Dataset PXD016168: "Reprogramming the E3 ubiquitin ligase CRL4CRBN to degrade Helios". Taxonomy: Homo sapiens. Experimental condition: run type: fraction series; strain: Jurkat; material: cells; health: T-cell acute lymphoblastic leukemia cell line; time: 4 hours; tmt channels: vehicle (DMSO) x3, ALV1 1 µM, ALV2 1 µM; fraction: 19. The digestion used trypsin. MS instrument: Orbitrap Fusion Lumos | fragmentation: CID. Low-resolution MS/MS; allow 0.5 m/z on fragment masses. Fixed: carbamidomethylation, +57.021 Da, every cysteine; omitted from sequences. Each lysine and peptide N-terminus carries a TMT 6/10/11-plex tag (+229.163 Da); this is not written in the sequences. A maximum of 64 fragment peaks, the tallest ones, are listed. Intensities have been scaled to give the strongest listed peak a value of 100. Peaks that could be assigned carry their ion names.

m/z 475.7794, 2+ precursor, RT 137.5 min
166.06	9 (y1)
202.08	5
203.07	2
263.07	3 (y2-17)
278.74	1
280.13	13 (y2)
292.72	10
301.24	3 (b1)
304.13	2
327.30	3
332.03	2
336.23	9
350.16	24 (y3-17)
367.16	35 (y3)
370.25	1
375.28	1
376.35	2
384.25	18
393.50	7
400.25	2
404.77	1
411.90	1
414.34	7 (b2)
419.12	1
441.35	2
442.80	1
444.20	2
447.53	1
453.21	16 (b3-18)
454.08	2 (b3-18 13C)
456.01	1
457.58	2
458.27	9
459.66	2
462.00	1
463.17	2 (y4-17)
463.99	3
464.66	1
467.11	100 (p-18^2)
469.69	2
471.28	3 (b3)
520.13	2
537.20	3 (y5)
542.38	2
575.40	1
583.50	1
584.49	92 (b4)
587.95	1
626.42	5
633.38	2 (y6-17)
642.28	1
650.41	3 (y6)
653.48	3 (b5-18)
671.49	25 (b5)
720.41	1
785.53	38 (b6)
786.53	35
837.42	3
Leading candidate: AIGISNF - uncertain, 50% or ALGLSNF - uncertain, 50%
Precursor neutral mass: 949.544 Da